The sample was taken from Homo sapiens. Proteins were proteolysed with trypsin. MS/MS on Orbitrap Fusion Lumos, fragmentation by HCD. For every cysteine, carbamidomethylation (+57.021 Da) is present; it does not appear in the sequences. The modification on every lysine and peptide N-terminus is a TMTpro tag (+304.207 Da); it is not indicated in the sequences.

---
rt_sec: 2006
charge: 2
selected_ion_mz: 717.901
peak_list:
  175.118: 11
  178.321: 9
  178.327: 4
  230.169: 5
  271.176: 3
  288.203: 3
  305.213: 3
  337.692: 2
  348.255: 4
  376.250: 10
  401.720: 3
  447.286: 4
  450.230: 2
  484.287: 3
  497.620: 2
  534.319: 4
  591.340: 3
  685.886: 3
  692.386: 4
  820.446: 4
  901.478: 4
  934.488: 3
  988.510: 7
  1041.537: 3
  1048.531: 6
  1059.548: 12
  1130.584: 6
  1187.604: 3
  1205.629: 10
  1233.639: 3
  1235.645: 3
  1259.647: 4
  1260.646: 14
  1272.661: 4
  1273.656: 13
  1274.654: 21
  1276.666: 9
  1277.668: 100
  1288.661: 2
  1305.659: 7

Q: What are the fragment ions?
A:
y1 +R	175.12
y2 +L	288.20
y8	901.48
y9 +S	988.51
y10 +A	1059.55
b1 +A	376.25
b2 +A	447.29
b3 +S	534.32
b4 +G	591.34
b5 +T	692.39
b6 +Q	820.45
b7 +N	934.49
b8 +N	1048.53
y2-NH3	271.18
y4-NH3	484.29
y10-H2O	1041.54
a1	348.26
whole tag	305.21

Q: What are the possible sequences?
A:
- AASGTQNNVLR 99%

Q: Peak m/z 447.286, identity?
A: m/z 447.286 is identified as b2, representing the first 2 residues (AA), charge 1+.

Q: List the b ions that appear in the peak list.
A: b1, b2, b3, b4, b5, b6, b7 and b8.

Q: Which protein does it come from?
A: Complement component C7 (C7, P10643), residues 362 to 372.

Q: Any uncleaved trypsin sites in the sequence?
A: No.